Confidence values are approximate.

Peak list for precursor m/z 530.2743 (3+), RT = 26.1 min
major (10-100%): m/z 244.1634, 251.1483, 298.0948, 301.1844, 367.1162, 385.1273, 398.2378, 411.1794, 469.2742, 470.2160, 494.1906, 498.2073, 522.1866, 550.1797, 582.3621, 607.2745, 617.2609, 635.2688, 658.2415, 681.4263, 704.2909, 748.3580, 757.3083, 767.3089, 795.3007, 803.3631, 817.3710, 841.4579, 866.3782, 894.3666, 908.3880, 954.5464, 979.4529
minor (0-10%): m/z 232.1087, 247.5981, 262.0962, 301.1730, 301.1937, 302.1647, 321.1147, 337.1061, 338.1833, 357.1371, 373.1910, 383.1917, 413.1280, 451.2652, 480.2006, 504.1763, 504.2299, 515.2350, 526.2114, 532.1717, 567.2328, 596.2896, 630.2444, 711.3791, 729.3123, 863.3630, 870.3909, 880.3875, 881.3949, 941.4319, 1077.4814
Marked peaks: 244.1634 (y2), 301.1844 (y3), 398.2378 (y4), 469.2742 (y5), 582.3621 (y6), 681.4263 (y7), 841.4579 (y8), 954.5464 (y9), 251.1483 (b2), 411.1794 (b3), 498.2073 (b4), 635.2688 (b5), 748.3580 (b6), 908.3880 (b7), 504.2299 (b8 2+), 596.2896 (b10 2+), 480.2006 (b4-H2O), 617.2609 (b5-H2O), 383.1917 (a3), 470.2160 (a4), 607.2745 (a5), 880.3875 (a7), 298.0948 (int. HC[Carbamidomethyl]), 338.1833 (int. SHL), 367.1162 (int. HC[Carbamidomethyl]S-H2O), 373.1910 (int. LC[Carbamidomethyl]V), 385.1273 (int. HC[Carbamidomethyl]S), 522.1866 (int. HC[Carbamidomethyl]SH)
Best match: LHC[Carbamidomethyl]SHLC[Carbamidomethyl]VLAPGPK (prob. 0.99)
PTMs: carbamidomethylation on C3 and carbamidomethylation on C7
Chemical formula: C69H113N21O18S2
Monoisotopic mass: 1587.8014 Da
Bond coverage: 11 of 13
Stretches of unproven order: L1-H2, P13-K14

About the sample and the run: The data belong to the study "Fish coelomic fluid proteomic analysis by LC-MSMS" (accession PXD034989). Digest: trypsin. MS instrument: timsTOF Pro.